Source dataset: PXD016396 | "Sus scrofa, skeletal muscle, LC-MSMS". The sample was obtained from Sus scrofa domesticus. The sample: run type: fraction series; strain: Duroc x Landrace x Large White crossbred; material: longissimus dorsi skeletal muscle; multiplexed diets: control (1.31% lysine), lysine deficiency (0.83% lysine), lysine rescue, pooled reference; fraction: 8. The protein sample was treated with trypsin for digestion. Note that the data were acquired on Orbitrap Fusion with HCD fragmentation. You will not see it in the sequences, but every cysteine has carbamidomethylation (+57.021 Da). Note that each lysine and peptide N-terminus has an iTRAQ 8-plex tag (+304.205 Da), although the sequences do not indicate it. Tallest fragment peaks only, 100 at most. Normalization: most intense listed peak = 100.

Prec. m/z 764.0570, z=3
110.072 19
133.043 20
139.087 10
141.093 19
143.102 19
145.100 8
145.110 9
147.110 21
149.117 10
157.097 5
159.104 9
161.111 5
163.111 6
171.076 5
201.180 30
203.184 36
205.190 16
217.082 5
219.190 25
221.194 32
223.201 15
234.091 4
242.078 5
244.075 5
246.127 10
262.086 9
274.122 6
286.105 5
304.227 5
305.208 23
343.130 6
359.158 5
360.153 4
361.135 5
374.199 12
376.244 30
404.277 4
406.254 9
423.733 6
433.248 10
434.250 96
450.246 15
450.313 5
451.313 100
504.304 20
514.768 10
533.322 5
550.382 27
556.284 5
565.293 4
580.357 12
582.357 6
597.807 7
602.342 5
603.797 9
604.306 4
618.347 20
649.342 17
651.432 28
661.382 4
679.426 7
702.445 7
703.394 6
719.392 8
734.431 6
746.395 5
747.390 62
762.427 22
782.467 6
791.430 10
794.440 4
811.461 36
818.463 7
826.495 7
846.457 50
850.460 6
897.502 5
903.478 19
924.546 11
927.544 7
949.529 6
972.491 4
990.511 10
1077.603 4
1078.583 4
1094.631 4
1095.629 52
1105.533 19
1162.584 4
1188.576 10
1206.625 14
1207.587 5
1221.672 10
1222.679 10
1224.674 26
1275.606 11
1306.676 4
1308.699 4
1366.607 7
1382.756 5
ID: AQNEVGSDTCICTVK
Assignment confidence: almost certain
Modifications: only the fixed ones; Elemental formula: C80[13C]14H160N26[15N]2O33S2; Theoretical neutral mass: 2289.1554 Da; Explained intensity: 36%; Stretches of unproven order: T9-C10
Matched peaks: 451.313 is y_1+ | 747.390 is b_4+ | 846.457 is b_5+ | 811.461 is y_4+ | 376.244 is b_1+ | 651.432 is y_3+ | 550.382 is y_2+ | 133.043 is immonium C(cam) | 504.304 is b_2+ | 618.347 is b_3+ | 903.478 is b_6+ | 1105.533 is b_8+ | 924.546 is y_5+ | 990.511 is b_7+ | 1188.576 is b_9-H2O+ | 719.392 is a_4+ | 1366.607 is b_10+ | 818.463 is a_5+ | 361.135 is int. GSDT | 972.491 is b_7-H2O+ | 794.440 is y_4-NH3+
Another precursor seems to contribute: EPATFVEK (2+), giving 580.357 is y_2+ | 602.342 is b_3+ | 679.426 is y_3+ | 826.495 is y_4+ | 850.460 is b_5+ | 927.544 is y_5+ | 949.529 is b_6+ | 1095.629 is y_7+